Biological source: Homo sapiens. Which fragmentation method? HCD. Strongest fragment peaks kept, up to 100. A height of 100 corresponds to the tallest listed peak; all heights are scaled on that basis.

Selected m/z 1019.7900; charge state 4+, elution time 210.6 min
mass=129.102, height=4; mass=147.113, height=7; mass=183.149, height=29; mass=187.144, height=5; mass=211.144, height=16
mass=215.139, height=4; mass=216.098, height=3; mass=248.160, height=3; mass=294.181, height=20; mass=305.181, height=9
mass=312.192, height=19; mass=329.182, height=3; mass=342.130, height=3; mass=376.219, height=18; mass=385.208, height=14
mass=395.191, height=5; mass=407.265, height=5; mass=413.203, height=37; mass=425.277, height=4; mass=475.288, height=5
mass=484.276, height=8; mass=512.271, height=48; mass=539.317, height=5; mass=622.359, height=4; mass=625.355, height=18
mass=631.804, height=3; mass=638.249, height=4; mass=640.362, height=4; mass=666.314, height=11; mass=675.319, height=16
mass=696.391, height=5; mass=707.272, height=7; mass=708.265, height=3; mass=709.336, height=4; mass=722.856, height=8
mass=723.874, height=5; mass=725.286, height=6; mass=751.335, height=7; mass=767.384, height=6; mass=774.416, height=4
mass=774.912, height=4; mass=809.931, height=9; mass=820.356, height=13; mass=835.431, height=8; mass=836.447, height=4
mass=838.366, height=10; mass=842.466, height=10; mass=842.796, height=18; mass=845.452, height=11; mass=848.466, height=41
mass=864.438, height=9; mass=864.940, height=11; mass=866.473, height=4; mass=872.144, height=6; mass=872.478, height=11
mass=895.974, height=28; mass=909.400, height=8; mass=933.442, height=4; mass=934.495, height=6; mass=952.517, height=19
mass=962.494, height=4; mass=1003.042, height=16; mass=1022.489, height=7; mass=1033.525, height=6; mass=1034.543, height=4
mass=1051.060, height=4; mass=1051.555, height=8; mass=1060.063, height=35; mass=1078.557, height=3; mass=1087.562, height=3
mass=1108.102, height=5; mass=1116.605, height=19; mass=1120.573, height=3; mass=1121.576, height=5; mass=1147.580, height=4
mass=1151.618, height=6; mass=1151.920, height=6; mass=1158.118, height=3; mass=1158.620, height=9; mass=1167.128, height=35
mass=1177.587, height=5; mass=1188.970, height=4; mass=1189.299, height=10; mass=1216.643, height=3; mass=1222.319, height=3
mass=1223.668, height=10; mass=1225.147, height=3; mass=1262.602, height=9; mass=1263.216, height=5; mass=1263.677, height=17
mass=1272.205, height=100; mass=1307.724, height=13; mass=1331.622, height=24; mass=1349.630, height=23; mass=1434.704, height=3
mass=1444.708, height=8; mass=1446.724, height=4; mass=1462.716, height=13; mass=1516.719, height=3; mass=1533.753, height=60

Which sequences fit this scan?
(pyro)-QSTLVIAEHANDSLAPITLNTITAATRLGGEVSC(cam)LVAGTK
Est. probability: 99%

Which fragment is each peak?
| m/z | ion |
|---|---|
| 147.113 | y1 +K |
| 248.160 | y2 +T |
| 305.181 | y3 +G |
| 376.219 | y4 +A |
| 475.288 | y5 +V |
| 835.431 | y8 +SC(cam)L |
| 934.495 | y9 +V |
| 1120.573 | y11 +GE |
| 1177.587 | y12 +G |
| 774.416 | y15^2+ +TRL |
| 809.931 | y16^2+ +A |
| 845.452 | y17^2+ +A |
| 895.974 | y18^2+ +T |
| 952.517 | y19^2+ +I |
| 1003.042 | y20^2+ +T |
| 1060.063 | y21^2+ +N |
| 1116.605 | y22^2+ +L |
| 1167.128 | y23^2+ +T |
| 1223.668 | y24^2+ +I |
| 1272.205 | y25^2+ +P |
| 848.466 | y25^3+ |
| 1307.724 | y26^2+ +A |
| 872.144 | y26^3+ |
| 1188.970 | y35^3+ |
| 413.203 | b4 |
| 512.271 | b5 +V |
| 625.355 | b6 +I |
| 696.391 | b7 +A |
| 962.494 | b9 +EH |
| 1033.525 | b10 +A |
| 1147.580 | b11 +N |
| 1262.602 | b12 +D |
| 631.804 | b12^2+ |
| 1349.630 | b13 +S |
| 675.319 | b13^2+ |
| 1462.716 | b14 +L |
| 1533.753 | b15 +A |
| 767.384 | b15^2+ |
| 129.102 | y1-H2O |
| 836.447 | y17-H2O^2+ |
| 1051.060 | y21-H2O^2+ |
| 1051.555 | y21-NH3^2+ |
| 1158.118 | y23-H2O^2+ |
| 1158.620 | y23-NH3^2+ |
| 1263.677 | y25-NH3^2+ |
| 395.191 | b4-H2O |
| 1331.622 | b13-H2O |
| 666.314 | b13-H2O^2+ |
| 1444.708 | b14-H2O |
| 722.856 | b14-H2O^2+ |
| 1516.719 | b15-NH3 |
| 385.208 | a4 |
| 484.276 | a5 |
| 183.149 | int PI-CO |
| 187.144 | int TL-CO |
| 211.144 | int PI |
| 215.139 | int TL |
| 216.098 | int NT |
| 294.181 | int PIT-H2O |
| 312.192 | int PIT |
| 329.182 | int TLN |
| 425.277 | int PITL |
| 539.317 | int PITLN |
| 640.362 | int PITLNT |
| 774.912 | y15^2+ M+1 |
| 872.478 | y26^3+ M+1 |
| 1121.576 | y11 M+1 |
| 1189.299 | y35^3+ M+1 |